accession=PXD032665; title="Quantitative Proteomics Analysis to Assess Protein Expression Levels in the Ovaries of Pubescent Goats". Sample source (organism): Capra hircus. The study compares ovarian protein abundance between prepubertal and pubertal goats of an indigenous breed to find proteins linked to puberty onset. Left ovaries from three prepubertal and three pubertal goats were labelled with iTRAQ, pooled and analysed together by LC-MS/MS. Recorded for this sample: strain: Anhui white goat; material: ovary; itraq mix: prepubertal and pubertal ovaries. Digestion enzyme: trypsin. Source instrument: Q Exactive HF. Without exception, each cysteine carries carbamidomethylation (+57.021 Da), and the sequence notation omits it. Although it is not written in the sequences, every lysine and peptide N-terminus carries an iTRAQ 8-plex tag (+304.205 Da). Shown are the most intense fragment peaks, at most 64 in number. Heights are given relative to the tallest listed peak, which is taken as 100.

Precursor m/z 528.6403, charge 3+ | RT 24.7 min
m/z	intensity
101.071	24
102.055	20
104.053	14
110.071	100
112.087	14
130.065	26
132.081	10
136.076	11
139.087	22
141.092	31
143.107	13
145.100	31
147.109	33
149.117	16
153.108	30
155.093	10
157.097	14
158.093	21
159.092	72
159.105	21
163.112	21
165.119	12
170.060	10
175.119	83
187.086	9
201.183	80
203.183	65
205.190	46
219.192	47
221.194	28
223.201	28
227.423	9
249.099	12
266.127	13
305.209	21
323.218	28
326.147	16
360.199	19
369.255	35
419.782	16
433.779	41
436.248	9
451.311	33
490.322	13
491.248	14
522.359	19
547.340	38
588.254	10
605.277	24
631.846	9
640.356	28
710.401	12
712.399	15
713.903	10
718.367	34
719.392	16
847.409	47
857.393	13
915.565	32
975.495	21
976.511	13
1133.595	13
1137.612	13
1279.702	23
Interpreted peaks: y1 +R = 175.119 | y3 +GQ = 360.199 | y4 +M = 491.248 | y5 +N = 605.277 | y6 +L = 718.367 | y7 +E = 847.409 | b1^2+ +K = 369.255 | b2^2+ +E = 433.779 | b3^2+ +L = 490.322 | b4^2+ +N = 547.340 | y1-NH3 = 158.093 | y5-NH3 = 588.254 | imm Q = 101.071 | imm E = 102.055 | imm M = 104.053 | imm R-NH3 = 112.087
Interpretation: KELNMGQR (confidence 99%)
Molecular formula: C53[13C]14H118N20[15N]2O19S; Calculated monoisotopic mass: 1582.9075 Da; Share of listed intensity explained: 28%; Bond coverage: 6 of 7; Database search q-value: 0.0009; Protein: Medium-chain specific acyl-CoA dehydrogenase, mitochondrial (LOC102179380, A0A452EIK5); Location: 237-244; Observed mass: 1582.899 Da